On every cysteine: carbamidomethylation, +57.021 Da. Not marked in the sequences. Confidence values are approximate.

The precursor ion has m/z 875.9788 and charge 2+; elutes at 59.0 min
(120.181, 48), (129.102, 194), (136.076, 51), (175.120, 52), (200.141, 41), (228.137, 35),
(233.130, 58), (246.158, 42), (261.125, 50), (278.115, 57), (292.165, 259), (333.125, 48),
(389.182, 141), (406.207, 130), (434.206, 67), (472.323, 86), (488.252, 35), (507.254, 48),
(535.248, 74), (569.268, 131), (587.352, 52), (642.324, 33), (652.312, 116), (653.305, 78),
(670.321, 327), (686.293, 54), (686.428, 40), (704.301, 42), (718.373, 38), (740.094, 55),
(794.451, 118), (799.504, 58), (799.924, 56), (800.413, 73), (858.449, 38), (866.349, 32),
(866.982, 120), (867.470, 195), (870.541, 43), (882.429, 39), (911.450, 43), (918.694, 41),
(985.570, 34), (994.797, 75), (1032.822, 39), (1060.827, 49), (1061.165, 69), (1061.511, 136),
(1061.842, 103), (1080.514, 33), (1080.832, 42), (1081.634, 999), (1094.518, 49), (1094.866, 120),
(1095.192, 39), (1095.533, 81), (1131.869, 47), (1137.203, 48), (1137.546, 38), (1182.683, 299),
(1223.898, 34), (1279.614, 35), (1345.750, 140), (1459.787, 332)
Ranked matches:
1. YKNYTPNALVDLIAR [confident, 99%]
Molecular formula: C80H127N21O23; Monoisotopic mass: 1749.9414 Da; Mass error: +1.0 ppm; Backbone bonds with an ion: 12 of 14; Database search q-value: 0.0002; Source protein: Elongator complex protein 3 (elp3, O14023); Protein positions: 334-348; Protein's organism: Schizosaccharomyces pombe; Order not fixed by the main ion series: P6-N7
Peak labels: 1081.634 y10, 1459.787 y13, 670.321 b5, 1182.683 y11, 292.165 b2, 867.470 precursor-NH3^2+, 389.182 b3-NH3, 1345.750 y12, 569.268 b4, 406.207 b3, 866.982 precursor-H2O^2+, 794.451 y14^2+, 652.312 b5-H2O, 472.323 y4, 799.504 y7, 278.115 internal NY, 175.120 y1, 587.352 y5, 136.076 imm(Y), 507.254 internal KNYT, 870.541 y8, 246.158 y2, 686.428 y6, 1279.614 b11, 642.324 a5

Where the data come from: This sample is of Schizosaccharomyces pombe origin. For digestion, trypsin was used. Instrument: LTQ Orbitrap Elite; fragmentation: HCD.